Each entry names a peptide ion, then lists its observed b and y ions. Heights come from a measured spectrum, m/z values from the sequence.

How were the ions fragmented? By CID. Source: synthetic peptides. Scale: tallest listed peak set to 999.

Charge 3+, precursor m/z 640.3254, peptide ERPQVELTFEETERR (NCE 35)
(192.106, 1) (b3 2+)
(230.635, 5) (y3 2+)
(256.135, 1) (b4 2+)
(281.159, 50) (y4 2+)
(286.151, 75) (b2)
(331.220, 34) (y2)
(345.680, 84) (y5 2+)
(370.190, 3) (b6 2+)
(383.204, 3) (b3)
(410.201, 8) (y6 2+)
(426.732, 8) (b7 2+)
(460.263, 21) (y3)
(477.256, 28) (b8 2+)
(483.736, 24) (y7 2+)
(511.262, 29) (b4)
(534.259, 45) (y8 2+)
(550.790, 6) (b9 2+)
(561.310, 32) (y4)
(590.801, 181) (y9 2+)
(610.331, 45) (b5)
(615.312, 19) (b10 2+)
(655.323, 39) (y10 2+)
(679.833, 8) (b11 2+)
(690.353, 23) (y5)
(704.857, 64) (y11 2+)
(739.373, 131) (b6)
(768.886, 56) (y12 2+)
(817.413, 999) (y13 2+)
(819.396, 25) (y6)
(852.457, 51) (b7)
(872.929, 161) (b14 2+)
(953.505, 46) (b8)
(966.464, 12) (y7)
(1067.512, 11) (y8)
(1100.573, 21) (b9)
(1180.596, 5) (y9)
(1229.616, 49) (b10)
(1309.638, 2) (y10)
(1358.659, 25) (b11)
(1408.707, 2) (y11)
(1459.706, 26) (b12)
(1588.749, 118) (b13)

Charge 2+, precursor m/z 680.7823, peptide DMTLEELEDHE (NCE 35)
(247.075, 117) (b2)
(285.119, 39) (y2)
(348.122, 226) (b3)
(386.161, 8) (y6 2+)
(400.146, 190) (y3)
(450.683, 8) (y7 2+)
(461.206, 135) (b4)
(507.225, 14) (y8 2+)
(529.189, 569) (y4)
(557.749, 311) (y9 2+)
(590.249, 200) (b5)
(607.256, 264) (b10 2+)
(623.269, 73) (y10 2+)
(642.273, 358) (y5)
(719.292, 156) (b6)
(771.316, 586) (y6)
(832.376, 380) (b7)
(900.358, 999) (y7)
(961.418, 138) (b8)
(1013.442, 396) (y8)
(1076.445, 32) (b9)
(1114.490, 535) (y9)
(1213.504, 116) (b10)

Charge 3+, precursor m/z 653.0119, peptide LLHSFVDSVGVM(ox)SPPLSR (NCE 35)
(226.137, 2) (b4 2+)
(227.175, 8) (b2)
(262.151, 130) (y2)
(285.174, 149) (y5 2+)
(328.690, 60) (y6 2+)
(349.205, 2) (b6 2+)
(364.234, 38) (b3)
(375.235, 22) (y3)
(402.208, 319) (y7 2+)
(450.235, 26) (b8 2+)
(451.742, 212) (y8 2+)
(472.288, 310) (y4)
(480.253, 356) (y9 2+)
(499.769, 127) (b9 2+)
(528.280, 283) (b10 2+)
(529.787, 110) (y10 2+)
(569.341, 999) (y5)
(573.303, 46) (y11 2+)
(577.814, 316) (b11 2+)
(598.335, 33) (b5)
(630.816, 37) (y12 2+)
(656.373, 11) (y6)
(680.350, 38) (y13 2+)
(694.848, 560) (b13 2+)
(697.403, 65) (b6)
(743.374, 67) (b14 2+)
(753.885, 12) (y14 2+)
(803.408, 651) (y7)
(812.430, 88) (b7)
(848.442, 304) (b16 2+)
(865.930, 16) (y16 2+)
(891.958, 29) (b17 2+)
(899.462, 83) (b8)
(902.476, 57) (y8)
(922.472, 7) (y17 2+)
(959.498, 171) (y9)
(998.531, 298) (b9)
(1055.552, 318) (b10)
(1058.566, 30) (y10)
(1145.598, 2) (y11)
(1154.620, 137) (b11)
(1301.656, 30) (b12)
(1388.688, 36) (b13)

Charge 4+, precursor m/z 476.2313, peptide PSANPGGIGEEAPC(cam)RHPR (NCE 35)
(137.082, 1) (y3 3+)
(175.119, 2) (y1)
(185.092, 4) (b2)
(189.115, 1) (y4 3+)
(205.119, 1) (y3 2+)
(256.129, 1) (b3)
(272.172, 2) (y2)
(274.810, 2) (y6 3+)
(283.169, 1) (y4 2+)
(298.489, 5) (y7 3+)
(341.503, 3) (y8 3+)
(363.185, 6) (y5 2+)
(370.172, 68) (b4)
(384.517, 11) (y9 3+)
(403.524, 173) (y10 3+)
(409.231, 3) (y3)
(411.711, 17) (y6 2+)
(441.219, 101) (y11 3+)
(447.230, 31) (y7 2+)
(460.226, 76) (y12 3+)
(467.225, 53) (b5)
(479.233, 1) (y13 3+)
(511.751, 163) (y8 2+)
(524.246, 19) (b6)
(544.251, 3) (b16 3+)
(549.599, 5) (y15 3+)
(565.332, 16) (y4)
(573.278, 2) (y16 3+)
(576.602, 131) (b17 3+)
(581.268, 259) (b7)
(602.288, 4) (y17 3+)
(604.783, 999) (y10 2+)
(661.325, 39) (y11 2+)
(689.836, 150) (y12 2+)
(694.352, 36) (b8)
(718.347, 11) (y13 2+)
(725.362, 1) (y5)
(747.344, 1) (b15 2+)
(751.373, 4) (b9)
(766.873, 1) (y14 2+)
(815.873, 1) (b16 2+)
(822.415, 1) (y6)
(864.400, 1) (b17 2+)
(880.416, 2) (b10)
(893.452, 1) (y7)
(1009.458, 1) (b11)
(1080.496, 1) (b12)
(1151.537, 1) (y9)

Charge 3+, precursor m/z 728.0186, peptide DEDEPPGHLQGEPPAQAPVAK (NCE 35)
(207.639, 1) (y4 2+)
(218.150, 3) (y2)
(243.158, 3) (y5 2+)
(245.077, 74) (b2)
(317.218, 2) (y3)
(360.104, 63) (b3)
(391.232, 36) (y8 2+)
(414.271, 14) (y4)
(439.758, 503) (y9 2+)
(485.308, 16) (y5)
(489.146, 127) (b4)
(504.280, 9) (y10 2+)
(532.790, 6) (y11 2+)
(559.741, 42) (b10 2+)
(586.199, 12) (b5)
(588.252, 44) (b11 2+)
(613.367, 20) (y6)
(652.773, 251) (b12 2+)
(683.252, 15) (b6)
(684.404, 35) (y7)
(701.299, 75) (b13 2+)
(721.891, 2) (y14 2+)
(740.273, 4) (b7)
(749.826, 8) (b14 2+)
(750.402, 26) (y15 2+)
(781.457, 80) (y8)
(785.344, 25) (b15 2+)
(798.928, 54) (y16 2+)
(847.455, 999) (y17 2+)
(849.374, 35) (b16 2+)
(877.332, 13) (b8)
(878.509, 218) (y9)
(884.892, 19) (b17 2+)
(911.976, 79) (y18 2+)
(933.419, 2) (b18 2+)
(969.489, 255) (y19 2+)
(982.953, 8) (b19 2+)
(990.416, 8) (b9)
(1007.552, 5) (y10)
(1018.471, 9) (b20 2+)
(1064.573, 27) (y11)
(1118.475, 16) (b10)
(1175.496, 17) (b11)
(1192.632, 77) (y12)
(1304.539, 170) (b12)
(1305.716, 126) (y13)
(1401.592, 1) (b13)